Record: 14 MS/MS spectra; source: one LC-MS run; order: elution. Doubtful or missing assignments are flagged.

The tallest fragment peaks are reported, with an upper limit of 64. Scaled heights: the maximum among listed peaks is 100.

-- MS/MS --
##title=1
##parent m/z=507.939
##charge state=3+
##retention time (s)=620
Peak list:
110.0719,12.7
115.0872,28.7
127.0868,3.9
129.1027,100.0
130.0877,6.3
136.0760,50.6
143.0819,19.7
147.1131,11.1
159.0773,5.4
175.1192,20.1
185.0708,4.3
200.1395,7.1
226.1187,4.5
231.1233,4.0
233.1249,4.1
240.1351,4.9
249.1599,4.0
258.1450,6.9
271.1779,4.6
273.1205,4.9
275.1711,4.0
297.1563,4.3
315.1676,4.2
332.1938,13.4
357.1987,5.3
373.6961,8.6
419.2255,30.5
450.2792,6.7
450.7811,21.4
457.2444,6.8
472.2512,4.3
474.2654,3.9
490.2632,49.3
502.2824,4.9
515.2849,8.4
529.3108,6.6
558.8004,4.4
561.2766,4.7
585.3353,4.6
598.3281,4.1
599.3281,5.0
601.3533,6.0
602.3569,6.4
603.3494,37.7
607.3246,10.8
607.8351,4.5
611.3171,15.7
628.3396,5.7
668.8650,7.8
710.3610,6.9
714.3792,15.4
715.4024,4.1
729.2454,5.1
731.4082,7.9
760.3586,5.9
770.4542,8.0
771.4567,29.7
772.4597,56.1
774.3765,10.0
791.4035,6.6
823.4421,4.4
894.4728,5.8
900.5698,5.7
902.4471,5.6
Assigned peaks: 115.09 is a2, 129.10 is y1-18, 130.09 is y1-17, 136.08 is immonium Y, 143.08 is b2, 147.11 is y1, 159.08 is int. AS, 200.14 is int. AK, 258.15 is y2-17, 271.18 is int. AAK, 273.12 is int. SGQ, 275.17 is y2, 315.17 is y3-17, 332.19 is y3, 357.20 is y7-18^2+, 419.23 is y4, 457.24 is b5, 472.25 is y5-18, 490.26 is y5, 585.34 is y6-18, 603.35 is y6, 611.32 is b6-17, 628.34 is b6, 714.38 is y7-17, 731.41 is y7, 774.38 is b7-17, 791.40 is b7, 894.47 is y8, 902.45 is b8-17
Assignment: AAAKDK(carb)YQLASGQK
ID confidence: 0.85
Molecular formula: C65H108N20O22
Backbone bonds with an ion: 10 of 13
Taxon: Homo sapiens
Precursor neutral mass: 1520.795 Da

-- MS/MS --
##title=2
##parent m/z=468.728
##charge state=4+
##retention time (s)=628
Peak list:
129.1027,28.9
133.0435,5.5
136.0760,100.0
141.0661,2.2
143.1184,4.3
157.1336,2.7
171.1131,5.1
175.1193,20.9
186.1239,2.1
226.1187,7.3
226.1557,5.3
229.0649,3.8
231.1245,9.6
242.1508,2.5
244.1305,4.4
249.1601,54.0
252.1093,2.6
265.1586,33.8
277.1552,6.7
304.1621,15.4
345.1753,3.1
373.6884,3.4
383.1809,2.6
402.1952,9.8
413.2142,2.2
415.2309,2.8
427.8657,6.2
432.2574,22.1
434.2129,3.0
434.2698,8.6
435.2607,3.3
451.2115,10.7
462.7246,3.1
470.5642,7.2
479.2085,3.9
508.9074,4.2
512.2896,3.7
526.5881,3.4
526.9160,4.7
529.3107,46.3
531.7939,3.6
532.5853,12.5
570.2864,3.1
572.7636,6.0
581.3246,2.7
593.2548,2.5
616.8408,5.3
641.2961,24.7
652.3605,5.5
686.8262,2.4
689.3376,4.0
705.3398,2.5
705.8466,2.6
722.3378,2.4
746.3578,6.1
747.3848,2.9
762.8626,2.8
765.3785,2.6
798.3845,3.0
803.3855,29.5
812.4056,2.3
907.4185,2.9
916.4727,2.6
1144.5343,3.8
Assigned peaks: 133.04 is immonium C(cam), 136.08 is immonium Y, 143.12 is int. LG-28, 171.11 is int. LG, 175.12 is y1, 226.16 is int. PK, 229.06 is int. N(-nh3)M, 244.13 is int. DK, 249.16 is a2, 265.16 is y4^2+, 277.16 is b2, 304.16 is y2, 345.18 is y5^2+, 373.69 is y6^2+, 402.20 is y7^2+, 415.23 is y3-17, 427.87 is y11^3+, 432.26 is y3, 470.56 is y12^3+, 479.21 is int. HN(-nh3)ML, 508.91 is y13^3+, 512.29 is y4-17, 529.31 is y4, 532.59 is y14^3+, 570.29 is y15^3+, 572.76 is y10^2+, 641.30 is y11^2+, 689.34 is y5, 705.34 is y12^2+, 705.85 is y12^2+ M+1, 746.36 is y6, 762.86 is y13^2+, 798.38 is y14^2+, 803.39 is y7, 916.47 is y8, 1144.53 is y10
Assignment: YIADKHN(-nh3)MLGGC(cam)PKER
ID confidence: 0.70
Precursor neutral mass: 1870.883 Da

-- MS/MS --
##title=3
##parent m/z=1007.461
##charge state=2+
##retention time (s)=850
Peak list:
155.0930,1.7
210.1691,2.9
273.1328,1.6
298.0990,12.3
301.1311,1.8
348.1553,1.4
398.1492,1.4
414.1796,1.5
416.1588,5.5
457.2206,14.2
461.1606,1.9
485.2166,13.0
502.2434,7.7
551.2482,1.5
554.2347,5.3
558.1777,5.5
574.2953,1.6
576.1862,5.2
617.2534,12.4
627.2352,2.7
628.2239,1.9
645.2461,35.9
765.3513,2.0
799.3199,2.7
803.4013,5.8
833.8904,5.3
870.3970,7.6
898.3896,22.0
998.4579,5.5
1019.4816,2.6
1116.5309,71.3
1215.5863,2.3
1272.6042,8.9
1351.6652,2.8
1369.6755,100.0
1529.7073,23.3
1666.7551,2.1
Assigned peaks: 273.13 is int. YH-28, 298.10 is int. HC(cam), 301.13 is int. YH, 348.16 is b3, 414.18 is int. C(cam)PGV, 457.22 is a4, 461.16 is int. YHC(cam), 485.22 is b4, 574.30 is y6, 617.25 is a5, 627.24 is b5-18, 645.25 is b5, 765.35 is y16^2+, 799.32 is b7, 803.40 is y9, 833.89 is y17^2+, 870.40 is a8, 898.39 is b8, 998.46 is prec-18^2+, 1019.48 is y11, 1116.53 is y12, 1215.59 is y13, 1272.60 is y14, 1351.67 is y15-18, 1369.68 is y15, 1529.71 is y16, 1666.76 is y17
Assignment: PSYHC(cam)PGVPSEASAGSGTPR
ID confidence: 0.90
Molecular formula: C84H128N26O30S
Backbone bonds with an ion: 9 of 19
Taxon: Homo sapiens
Precursor neutral mass: 2012.907 Da

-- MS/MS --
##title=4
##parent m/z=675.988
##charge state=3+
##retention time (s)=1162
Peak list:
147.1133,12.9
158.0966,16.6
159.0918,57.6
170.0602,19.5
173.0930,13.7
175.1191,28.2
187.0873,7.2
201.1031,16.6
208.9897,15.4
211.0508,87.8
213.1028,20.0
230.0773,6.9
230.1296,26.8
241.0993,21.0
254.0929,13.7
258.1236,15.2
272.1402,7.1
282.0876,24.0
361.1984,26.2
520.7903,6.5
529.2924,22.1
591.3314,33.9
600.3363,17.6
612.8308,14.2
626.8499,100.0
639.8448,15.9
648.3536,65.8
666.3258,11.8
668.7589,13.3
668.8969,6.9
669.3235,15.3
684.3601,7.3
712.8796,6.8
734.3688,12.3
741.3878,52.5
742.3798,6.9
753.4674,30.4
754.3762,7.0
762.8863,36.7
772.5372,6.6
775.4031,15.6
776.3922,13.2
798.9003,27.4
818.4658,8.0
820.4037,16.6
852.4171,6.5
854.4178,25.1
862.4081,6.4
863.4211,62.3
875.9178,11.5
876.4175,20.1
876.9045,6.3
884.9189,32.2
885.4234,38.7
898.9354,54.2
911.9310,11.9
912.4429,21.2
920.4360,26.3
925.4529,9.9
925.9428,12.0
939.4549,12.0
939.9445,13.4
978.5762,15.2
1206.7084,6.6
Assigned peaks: 159.09 is immonium W, 175.12 is y1, 230.08 is int. DGG, 230.13 is a2, 258.12 is b2, 520.79 is y8^2+, 529.29 is y4, 612.83 is y10^2+, 639.84 is y11-17^2+, 648.35 is y11^2+, 734.37 is y13^2+, 754.38 is y14-17^2+, 762.89 is y14^2+, 820.40 is y15^2+, 875.92 is y16-18^2+, 876.42 is y16-17^2+, 884.92 is y16^2+, 885.42 is y16^2+ M+1, 911.93 is y17-17^2+, 920.44 is y17^2+
Assignment: WAEDGGDAPSPSK(carb)RPWAR
ID confidence: 0.70
Precursor neutral mass: 2024.942 Da

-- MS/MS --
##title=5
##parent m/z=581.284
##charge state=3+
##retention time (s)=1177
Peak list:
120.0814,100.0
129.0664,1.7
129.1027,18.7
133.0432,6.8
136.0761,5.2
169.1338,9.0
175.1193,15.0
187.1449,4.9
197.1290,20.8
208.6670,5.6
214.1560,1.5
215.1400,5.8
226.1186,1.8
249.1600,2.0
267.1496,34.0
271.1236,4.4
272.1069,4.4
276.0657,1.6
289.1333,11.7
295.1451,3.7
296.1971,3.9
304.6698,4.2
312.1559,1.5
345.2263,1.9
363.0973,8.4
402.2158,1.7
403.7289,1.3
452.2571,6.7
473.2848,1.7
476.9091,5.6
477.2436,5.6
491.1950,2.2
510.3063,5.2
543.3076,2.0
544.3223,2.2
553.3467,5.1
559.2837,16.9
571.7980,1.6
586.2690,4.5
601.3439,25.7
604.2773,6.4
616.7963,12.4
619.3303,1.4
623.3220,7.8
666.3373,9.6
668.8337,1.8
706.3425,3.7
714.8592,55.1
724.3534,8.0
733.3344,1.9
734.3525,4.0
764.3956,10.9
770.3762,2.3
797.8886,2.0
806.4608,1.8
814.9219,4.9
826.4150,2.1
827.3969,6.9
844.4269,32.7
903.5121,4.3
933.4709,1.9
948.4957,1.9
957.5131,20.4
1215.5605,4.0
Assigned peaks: 120.08 is immonium F, 129.07 is int. GA, 133.04 is immonium C(cam), 175.12 is y1, 267.15 is a2, 276.07 is int. DC(cam), 289.13 is int. C(cam)K, 295.15 is b2, 345.23 is y3, 363.10 is int. SDC(cam), 402.22 is int. C(cam)KI, 473.28 is y4, 491.20 is int. SDC(cam)K, 543.31 is y10^2+, 544.32 is y5, 601.34 is y6, 623.32 is y11^2+, 724.35 is y13^2+, 797.89 is y14^2+, 827.40 is y8-17, 844.43 is y8, 957.51 is y9
Assignment: FFSDC(cam)KIQN(deam)GAQGIR
ID confidence: 0.98
Molecular formula: C75H116N22O24S
Backbone bonds with an ion: 11 of 14
Taxon: Homo sapiens
Precursor neutral mass: 1740.830 Da

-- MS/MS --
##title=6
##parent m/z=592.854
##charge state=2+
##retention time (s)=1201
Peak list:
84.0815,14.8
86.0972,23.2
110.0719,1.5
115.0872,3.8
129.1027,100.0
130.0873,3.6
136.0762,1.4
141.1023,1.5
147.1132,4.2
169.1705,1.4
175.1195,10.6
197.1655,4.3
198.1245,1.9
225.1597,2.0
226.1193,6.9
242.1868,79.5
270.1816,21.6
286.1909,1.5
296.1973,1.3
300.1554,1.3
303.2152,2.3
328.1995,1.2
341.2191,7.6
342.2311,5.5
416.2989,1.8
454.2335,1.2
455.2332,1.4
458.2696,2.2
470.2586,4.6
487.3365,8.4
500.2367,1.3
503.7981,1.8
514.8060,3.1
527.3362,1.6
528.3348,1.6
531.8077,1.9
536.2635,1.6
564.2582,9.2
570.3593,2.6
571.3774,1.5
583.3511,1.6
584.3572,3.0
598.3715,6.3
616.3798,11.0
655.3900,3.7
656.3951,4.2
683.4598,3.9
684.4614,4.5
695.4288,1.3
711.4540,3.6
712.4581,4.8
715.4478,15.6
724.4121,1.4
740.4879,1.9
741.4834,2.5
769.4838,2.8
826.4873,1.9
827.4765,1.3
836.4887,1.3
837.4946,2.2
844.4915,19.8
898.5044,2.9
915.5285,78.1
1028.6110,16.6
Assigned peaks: 84.08 is immonium K-17, 86.10 is immonium L/I, 129.10 is a1, 175.12 is y1, 242.19 is a2, 270.18 is b2, 286.19 is y2-17, 300.16 is int. AEV, 303.22 is y2, 341.22 is b3, 416.30 is y3, 458.27 is y8^2+, 470.26 is b4, 487.34 is y4, 514.81 is y9^2+, 598.37 is y5-18, 616.38 is y5, 715.45 is y6, 826.49 is y7-18, 844.49 is y7, 898.50 is y8-17, 915.53 is y8, 1028.61 is y9
Assignment: (cam)-VLAEVEALKR
ID confidence: 0.85
Molecular formula: C52H93N15O16
Backbone bonds with an ion: 9 of 9
Taxon: Homo sapiens
Precursor neutral mass: 1183.693 Da

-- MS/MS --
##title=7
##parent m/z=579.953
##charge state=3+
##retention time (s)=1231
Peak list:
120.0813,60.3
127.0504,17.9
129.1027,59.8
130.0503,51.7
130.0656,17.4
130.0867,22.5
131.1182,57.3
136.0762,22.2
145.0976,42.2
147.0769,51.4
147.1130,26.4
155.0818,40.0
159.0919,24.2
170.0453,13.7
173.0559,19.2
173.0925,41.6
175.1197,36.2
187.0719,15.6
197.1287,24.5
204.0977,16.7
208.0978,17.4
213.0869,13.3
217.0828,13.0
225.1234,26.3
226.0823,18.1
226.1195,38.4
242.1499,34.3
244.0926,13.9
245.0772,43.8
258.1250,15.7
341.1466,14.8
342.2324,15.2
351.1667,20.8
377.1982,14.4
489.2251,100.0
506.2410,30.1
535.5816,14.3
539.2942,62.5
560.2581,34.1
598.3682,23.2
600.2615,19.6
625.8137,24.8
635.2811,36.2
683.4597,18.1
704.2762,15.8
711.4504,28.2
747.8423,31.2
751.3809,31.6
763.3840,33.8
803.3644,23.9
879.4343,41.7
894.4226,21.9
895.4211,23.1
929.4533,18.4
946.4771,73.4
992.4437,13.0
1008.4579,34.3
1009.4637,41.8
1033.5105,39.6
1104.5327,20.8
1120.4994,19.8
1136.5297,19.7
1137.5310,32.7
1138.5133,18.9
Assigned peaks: 120.08 is immonium F, 130.05 is y1-17, 145.10 is a2, 147.08 is y1, 155.08 is b2-18, 173.09 is b2, 187.07 is y2-17, 204.10 is y2, 226.12 is b3-18, 244.09 is y3-17, 539.29 is int. PLRDG, 929.45 is y9-17, 946.48 is y9, 1033.51 is y10
Assignment: ATATSTTASPLRDGFGGQ
ID confidence: 0.90
Molecular formula: C72H116N22O28
Backbone bonds with an ion: 5 of 17
Taxon: Homo sapiens
Precursor neutral mass: 1736.837 Da

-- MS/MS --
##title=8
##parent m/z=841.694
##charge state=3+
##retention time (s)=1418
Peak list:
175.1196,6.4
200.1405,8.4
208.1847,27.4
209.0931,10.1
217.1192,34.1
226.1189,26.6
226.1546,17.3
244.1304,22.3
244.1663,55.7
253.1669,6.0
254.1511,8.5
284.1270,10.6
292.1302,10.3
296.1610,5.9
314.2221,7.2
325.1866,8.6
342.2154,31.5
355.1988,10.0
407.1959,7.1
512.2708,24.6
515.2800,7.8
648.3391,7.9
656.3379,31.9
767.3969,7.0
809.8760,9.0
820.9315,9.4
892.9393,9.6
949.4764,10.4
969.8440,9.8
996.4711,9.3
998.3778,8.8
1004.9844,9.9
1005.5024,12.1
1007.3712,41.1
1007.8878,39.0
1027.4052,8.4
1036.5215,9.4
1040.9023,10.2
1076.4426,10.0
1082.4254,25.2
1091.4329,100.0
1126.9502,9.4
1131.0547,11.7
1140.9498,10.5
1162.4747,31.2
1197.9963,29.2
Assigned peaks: 200.14 is b2, 226.15 is y2-18, 244.17 is y2, 253.17 is b3-18, 254.15 is b3-17, 314.22 is a4, 325.19 is b4-17, 342.22 is b4, 355.20 is y3-18, 515.28 is y5, 998.38 is y17-18^2+, 1007.37 is y17^2+, 1082.43 is y19-18^2+, 1091.43 is y19^2+, 1126.95 is y20^2+, 1162.47 is y21^2+, 1198.00 is y22^2+
Assignment: KAAAPAPEEEMDEC(cam)EQALAAEPK plus a calcium ion in place of two protons (+37.947 Da), site not determined
ID confidence: 0.40
Precursor neutral mass: 2522.060 Da

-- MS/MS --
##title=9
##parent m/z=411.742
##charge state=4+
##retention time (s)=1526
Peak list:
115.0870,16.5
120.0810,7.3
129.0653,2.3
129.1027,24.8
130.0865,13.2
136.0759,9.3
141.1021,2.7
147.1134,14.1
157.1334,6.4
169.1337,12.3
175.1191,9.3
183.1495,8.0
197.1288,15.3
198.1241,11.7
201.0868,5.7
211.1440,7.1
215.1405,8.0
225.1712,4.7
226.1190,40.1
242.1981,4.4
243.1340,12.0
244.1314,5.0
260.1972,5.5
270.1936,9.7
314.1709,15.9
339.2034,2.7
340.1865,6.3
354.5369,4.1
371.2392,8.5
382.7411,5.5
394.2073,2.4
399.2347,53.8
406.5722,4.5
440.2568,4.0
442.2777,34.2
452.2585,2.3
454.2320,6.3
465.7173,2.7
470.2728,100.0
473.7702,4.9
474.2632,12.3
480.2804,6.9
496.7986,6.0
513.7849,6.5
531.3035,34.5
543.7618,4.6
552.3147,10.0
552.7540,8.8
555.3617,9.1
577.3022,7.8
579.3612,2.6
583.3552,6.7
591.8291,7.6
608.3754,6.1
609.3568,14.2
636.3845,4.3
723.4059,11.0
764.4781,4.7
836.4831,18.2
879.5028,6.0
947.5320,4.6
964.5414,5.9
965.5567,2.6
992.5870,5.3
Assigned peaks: 129.10 is y1-18, 130.09 is y1-17, 136.08 is immonium Y, 147.11 is y1, 183.15 is int. IP-28, 198.12 is int. PQ-28, 201.09 is int. EA, 211.14 is int. IP, 215.14 is int. IE-28, 226.12 is int. PQ, 242.20 is a2, 243.13 is int. IE, 260.20 is y2, 270.19 is b2, 314.17 is int. IEA, 339.20 is int. IPQ, 354.54 is y8^3+, 371.24 is a3, 399.23 is b3, 442.28 is a4, 452.26 is b4-18, 454.23 is int. PQID, 470.27 is b4, 473.77 is y7-18^2+, 474.26 is y7-17^2+, 531.30 is y8^2+, 555.36 is a5, 577.30 is int. IDK(cam)Y, 583.36 is b5, 608.38 is y4, 723.41 is y5, 836.48 is y6, 947.53 is y7-17, 964.54 is y7
Assignment: RIEAIPQIDK(cam)YLK
ID confidence: 0.50
Precursor neutral mass: 1642.939 Da

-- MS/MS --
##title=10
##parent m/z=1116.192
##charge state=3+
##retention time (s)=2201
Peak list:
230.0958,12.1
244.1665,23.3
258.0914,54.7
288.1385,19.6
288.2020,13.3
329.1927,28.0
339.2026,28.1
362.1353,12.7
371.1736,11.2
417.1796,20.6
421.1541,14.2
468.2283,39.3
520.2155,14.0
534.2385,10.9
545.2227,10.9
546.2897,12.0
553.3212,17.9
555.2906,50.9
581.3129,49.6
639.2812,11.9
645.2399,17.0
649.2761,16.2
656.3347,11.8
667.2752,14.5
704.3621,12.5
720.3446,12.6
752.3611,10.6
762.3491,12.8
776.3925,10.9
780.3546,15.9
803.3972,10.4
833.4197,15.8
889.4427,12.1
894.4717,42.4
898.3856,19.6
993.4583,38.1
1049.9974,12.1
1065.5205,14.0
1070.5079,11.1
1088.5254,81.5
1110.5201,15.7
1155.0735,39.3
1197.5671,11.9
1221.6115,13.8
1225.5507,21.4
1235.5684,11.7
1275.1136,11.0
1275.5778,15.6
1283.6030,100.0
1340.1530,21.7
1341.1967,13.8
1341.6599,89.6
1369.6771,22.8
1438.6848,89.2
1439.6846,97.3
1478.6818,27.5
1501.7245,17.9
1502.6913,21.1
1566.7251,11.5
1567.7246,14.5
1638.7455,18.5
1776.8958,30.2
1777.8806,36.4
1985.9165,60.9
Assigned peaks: 329.19 is y3, 555.29 is y5, 776.39 is y15^2+, 889.44 is y17^2+, 894.47 is y8, 1110.52 is prec-17^3+, 1197.57 is y11, 1438.68 is y14, 1439.68 is y14 M+1, 1777.88 is y17
Assignment: M(ox)DSPC(cam)QPQPLSQALPQ(deam)LPGSSSEPLEPEPGR
ID confidence: 0.55
Precursor neutral mass: 3345.554 Da

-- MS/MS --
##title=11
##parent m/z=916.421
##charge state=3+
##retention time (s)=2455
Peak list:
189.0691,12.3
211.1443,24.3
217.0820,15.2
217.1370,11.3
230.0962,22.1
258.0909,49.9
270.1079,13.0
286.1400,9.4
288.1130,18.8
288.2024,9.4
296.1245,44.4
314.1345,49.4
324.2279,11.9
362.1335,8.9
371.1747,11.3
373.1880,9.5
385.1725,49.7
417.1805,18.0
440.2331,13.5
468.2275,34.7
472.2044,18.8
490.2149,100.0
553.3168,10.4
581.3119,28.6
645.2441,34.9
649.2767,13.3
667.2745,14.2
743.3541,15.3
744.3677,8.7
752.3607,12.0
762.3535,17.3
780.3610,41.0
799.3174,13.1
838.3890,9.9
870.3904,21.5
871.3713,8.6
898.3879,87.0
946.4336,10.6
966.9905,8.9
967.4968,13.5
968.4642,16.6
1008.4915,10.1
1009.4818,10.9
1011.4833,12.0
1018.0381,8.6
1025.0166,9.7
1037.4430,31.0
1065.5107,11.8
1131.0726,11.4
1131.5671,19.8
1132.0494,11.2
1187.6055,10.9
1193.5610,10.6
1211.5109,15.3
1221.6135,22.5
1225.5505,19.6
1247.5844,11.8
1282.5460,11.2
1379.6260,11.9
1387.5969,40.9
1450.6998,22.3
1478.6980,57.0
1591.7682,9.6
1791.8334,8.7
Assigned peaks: 189.07 is b2, 286.14 is int. GVE, 296.12 is int. PSE-18, 314.13 is int. PSE, 324.23 is int. PLL, 371.17 is int. LPC(cam), 385.17 is int. PSEA, 417.18 is b4, 468.23 is int. LPC(cam)P, 472.20 is y5-18, 490.21 is y5, 581.31 is int. PC(cam)PLL, 645.24 is int. PSYHC(cam), 667.27 is b6, 743.35 is y8, 752.36 is a7, 762.35 is b7-18, 780.36 is b7, 1037.44 is b9, 1247.58 is b11, 1387.60 is y13
Assignment: MGVESYLPC(cam)PLLPSYHC(cam)PGVPSEAS
ID confidence: 0.90
Molecular formula: C121H183N29O38S3
Backbone bonds with an ion: 9 of 24
Taxon: Homo sapiens
Precursor neutral mass: 2746.241 Da

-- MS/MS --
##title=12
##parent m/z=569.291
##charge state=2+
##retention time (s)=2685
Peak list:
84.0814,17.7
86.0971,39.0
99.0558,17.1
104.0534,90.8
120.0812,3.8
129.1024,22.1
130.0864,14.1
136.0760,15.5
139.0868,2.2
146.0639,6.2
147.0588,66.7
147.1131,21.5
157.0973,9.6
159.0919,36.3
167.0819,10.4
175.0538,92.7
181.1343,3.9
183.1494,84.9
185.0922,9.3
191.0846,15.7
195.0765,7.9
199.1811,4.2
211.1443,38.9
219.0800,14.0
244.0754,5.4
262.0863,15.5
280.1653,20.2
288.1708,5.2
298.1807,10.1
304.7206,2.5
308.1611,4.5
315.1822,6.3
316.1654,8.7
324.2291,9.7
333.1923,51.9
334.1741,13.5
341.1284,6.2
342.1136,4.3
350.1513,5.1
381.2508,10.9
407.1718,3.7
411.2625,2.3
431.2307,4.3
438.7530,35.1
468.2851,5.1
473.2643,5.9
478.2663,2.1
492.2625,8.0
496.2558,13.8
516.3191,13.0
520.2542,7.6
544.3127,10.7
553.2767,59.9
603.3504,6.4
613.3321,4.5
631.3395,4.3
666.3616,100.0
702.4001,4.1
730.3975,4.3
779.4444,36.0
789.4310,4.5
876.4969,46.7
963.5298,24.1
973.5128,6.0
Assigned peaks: 84.08 is immonium K-17, 86.10 is immonium L/I, 104.05 is immonium M, 129.10 is y1-18, 130.09 is y1-17, 136.08 is immonium Y, 147.06 is a1, 147.11 is y1, 157.10 is int. SP-28, 159.09 is immonium W, 167.08 is int. SP-18, 175.05 is b1, 183.15 is int. PI-28, 185.09 is int. SP, 211.14 is int. PI, 244.08 is b2-18, 262.09 is b2, 315.18 is y2-18, 316.17 is y2-17, 324.23 is int. PIL, 333.19 is y2, 334.17 is int. LGY, 341.13 is b3-18, 350.15 is int. YW, 381.25 is int. PILG, 407.17 is int. GYW, 411.26 is int. SPIL, 438.75 is y7^2+, 473.26 is y8-18^2+, 496.26 is y3, 520.25 is int. LGYW, 544.31 is int. PILGY, 553.28 is y4, 666.36 is y5, 730.40 is int. PILGYW, 779.44 is y6, 876.50 is y7, 963.53 is y8
Assignment: (carb)-MSPILGYWK
ID confidence: 0.90
Molecular formula: C54H80N12O13S
Backbone bonds with an ion: 8 of 8
Taxon: Schistosoma japonicum
Precursor neutral mass: 1136.567 Da

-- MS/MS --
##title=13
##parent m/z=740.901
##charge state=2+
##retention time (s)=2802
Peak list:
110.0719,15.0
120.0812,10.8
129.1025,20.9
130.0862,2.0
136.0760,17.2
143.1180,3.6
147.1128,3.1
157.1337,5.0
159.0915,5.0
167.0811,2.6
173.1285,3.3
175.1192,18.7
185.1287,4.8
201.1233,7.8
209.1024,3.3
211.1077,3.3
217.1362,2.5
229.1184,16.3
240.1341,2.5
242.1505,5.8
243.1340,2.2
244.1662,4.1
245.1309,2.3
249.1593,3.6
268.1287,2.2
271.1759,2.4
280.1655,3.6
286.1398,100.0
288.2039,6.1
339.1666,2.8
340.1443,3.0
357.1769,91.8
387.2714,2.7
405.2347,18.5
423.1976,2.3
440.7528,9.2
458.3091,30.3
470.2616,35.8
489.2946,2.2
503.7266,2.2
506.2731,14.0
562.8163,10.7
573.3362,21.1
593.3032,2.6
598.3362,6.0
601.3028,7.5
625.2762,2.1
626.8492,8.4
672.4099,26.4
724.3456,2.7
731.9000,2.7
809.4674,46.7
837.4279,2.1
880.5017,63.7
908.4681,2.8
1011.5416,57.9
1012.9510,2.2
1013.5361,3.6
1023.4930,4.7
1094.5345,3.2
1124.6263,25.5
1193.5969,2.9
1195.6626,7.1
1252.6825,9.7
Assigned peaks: 110.07 is immonium H, 157.13 is int. AL-28, 175.12 is y1, 185.13 is int. AL, 201.12 is a2, 209.10 is int. AH, 211.11 is b2-18, 217.14 is int. LM-28, 229.12 is b2, 242.15 is int. IGA, 245.13 is int. LM, 268.13 is b3-18, 271.18 is y2-17, 286.14 is b3, 288.20 is y2, 339.17 is b4-18, 340.14 is int. MAH, 357.18 is b4, 387.27 is y3, 405.23 is y7^2+, 423.20 is int. AHVD, 440.75 is y8^2+, 458.31 is y4, 470.26 is b5, 506.27 is y9^2+, 562.82 is y10^2+, 573.34 is y5, 598.34 is y11^2+, 601.30 is b6, 626.85 is y12^2+, 672.41 is y6, 731.90 is prec-18^2+, 809.47 is y7, 880.50 is y8, 908.47 is b9, 1011.54 is y9, 1023.49 is b10, 1094.53 is b11, 1124.63 is y10, 1193.60 is b12, 1195.66 is y11, 1252.68 is y12
Assignment: (fo)-SIGALMAHVDAVIR
ID confidence: 0.75
Could also be: S(fo)IGALMAHVDAVIR [0.15]
The site of the modification is ambiguous.
Taxon: Homo sapiens
Precursor neutral mass: 1479.787 Da

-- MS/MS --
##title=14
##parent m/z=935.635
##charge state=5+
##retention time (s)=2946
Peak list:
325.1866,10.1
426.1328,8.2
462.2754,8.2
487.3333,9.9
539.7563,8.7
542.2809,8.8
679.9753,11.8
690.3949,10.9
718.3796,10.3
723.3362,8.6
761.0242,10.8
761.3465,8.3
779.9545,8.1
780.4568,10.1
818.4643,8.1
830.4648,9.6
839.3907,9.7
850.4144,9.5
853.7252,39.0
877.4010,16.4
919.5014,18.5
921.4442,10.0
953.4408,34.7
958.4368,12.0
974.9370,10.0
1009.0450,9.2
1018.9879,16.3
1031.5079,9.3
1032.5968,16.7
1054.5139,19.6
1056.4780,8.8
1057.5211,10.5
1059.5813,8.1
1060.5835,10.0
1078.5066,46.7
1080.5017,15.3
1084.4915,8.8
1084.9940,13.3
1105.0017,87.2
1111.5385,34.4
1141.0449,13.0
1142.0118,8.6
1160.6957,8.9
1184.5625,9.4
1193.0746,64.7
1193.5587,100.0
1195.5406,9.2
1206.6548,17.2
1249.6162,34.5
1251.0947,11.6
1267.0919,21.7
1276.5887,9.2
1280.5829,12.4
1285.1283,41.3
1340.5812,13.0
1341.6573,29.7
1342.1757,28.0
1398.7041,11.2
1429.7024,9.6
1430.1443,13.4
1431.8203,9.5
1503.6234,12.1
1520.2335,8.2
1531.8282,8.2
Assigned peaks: 426.13 is int. YM(ox)D, 462.28 is y4, 539.76 is y9^2+, 690.39 is y6, 723.34 is b18^3+, 761.02 is b19^3+, 839.39 is b14^2+, 850.41 is y7, 853.73 is b21^3+, 877.40 is b22^3+, 953.44 is b24^3+, 1018.99 is b17^2+, 1031.51 is b8, 1057.52 is y18^2+, 1078.51 is y9, 1084.49 is b18^2+, 1084.99 is b18^2+ M+1, 1111.54 is b28^3+, 1141.04 is b19^2+, 1195.54 is y30^3+, 1340.58 is b11, 1503.62 is y12, 1520.23 is b26-17^2+
Assignment: LC(cam)HKTYLN(deam)GDHVTHPDFMLYDALDVVLYM(ox)DPMC(cam)LDAFPK at M+2
ID confidence: 0.90
Molecular formula: C210H311N49O62S5
Backbone bonds with an ion: 16 of 38
Taxon: Schistosoma japonicum
Precursor neutral mass: 4673.139 Da (M+2 peak)

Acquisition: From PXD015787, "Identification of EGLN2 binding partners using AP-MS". This sample is of Homo sapiens origin. Sample conditions: material: cell lysate GST pull-down; extract: GST affinity purification, tryptic peptides. Digested with trypsin. Acquisition details: instrument Q Exactive, fragmentation HCD.